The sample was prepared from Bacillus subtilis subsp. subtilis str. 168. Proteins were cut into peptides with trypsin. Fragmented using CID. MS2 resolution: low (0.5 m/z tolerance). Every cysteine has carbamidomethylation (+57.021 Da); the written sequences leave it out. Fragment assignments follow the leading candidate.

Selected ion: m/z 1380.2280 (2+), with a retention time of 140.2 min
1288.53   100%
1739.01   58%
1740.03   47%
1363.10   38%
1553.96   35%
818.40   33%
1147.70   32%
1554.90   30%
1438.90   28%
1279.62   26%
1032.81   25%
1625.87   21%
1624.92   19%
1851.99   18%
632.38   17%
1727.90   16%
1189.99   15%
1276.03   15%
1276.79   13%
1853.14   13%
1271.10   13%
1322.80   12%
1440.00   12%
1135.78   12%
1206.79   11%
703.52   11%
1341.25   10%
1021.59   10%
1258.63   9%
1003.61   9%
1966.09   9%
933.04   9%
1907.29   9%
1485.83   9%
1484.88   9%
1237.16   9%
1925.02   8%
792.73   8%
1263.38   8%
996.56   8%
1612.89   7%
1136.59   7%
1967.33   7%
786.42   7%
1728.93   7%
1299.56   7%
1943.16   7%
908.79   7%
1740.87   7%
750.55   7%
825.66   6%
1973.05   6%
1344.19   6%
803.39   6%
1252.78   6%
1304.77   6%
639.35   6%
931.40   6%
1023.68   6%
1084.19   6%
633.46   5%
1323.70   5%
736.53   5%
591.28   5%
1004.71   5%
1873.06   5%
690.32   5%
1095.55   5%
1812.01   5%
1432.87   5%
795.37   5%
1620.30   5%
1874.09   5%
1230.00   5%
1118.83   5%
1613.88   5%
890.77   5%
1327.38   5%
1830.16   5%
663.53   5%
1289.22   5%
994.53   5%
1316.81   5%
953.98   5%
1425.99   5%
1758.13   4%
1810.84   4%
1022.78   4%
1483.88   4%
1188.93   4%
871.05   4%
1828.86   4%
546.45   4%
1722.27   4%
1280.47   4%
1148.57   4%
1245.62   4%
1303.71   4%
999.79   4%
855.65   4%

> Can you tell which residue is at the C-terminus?
K, lysine.

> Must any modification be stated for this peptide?
Modifications to report: none.

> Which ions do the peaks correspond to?
y6 632.38, y7 703.52, y8 818.40, y10 1032.81, y11 1147.70, y12 1276.03, y13 1438.90, y14 1553.96, y15 1624.92, y16 1739.01, y17 1851.99, y18 1966.09, y24(2+) 1288.53, b9 908.79, b10 1021.59, b11 1135.78, b12 1206.79, b14 1484.88, b15 1612.89, b16 1727.90, y12-NH3 1258.63, b9-H2O 890.77, b10-H2O 1003.61, b11-NH3 1118.83, b13-H2O 1303.71, b13-NH3 1304.77, b18-NH3 1925.02, y6+i 633.46, b10+i 1022.78, b11+i 1136.59, y11+i 1148.57, y13+i 1440.00, b14+i 1485.83, y14+i 1554.90, b15+i 1613.88, y15+i 1625.87, b16+i 1728.93, y16+i 1740.03, y17+i 1853.14

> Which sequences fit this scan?
#1 IAPTIALNNLNADYQDTIDASLTIAK | 99%

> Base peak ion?
You are looking at y24(2+) at m/z 1288.53, which corresponds to the last 24 residues (PTIALNNLNADYQDTIDASLTIAK), charge 2+.

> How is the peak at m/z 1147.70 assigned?
mz=1147.70; ion=y11; description=the last 11 residues (DTIDASLTIAK), charge 1+

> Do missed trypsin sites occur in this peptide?
None.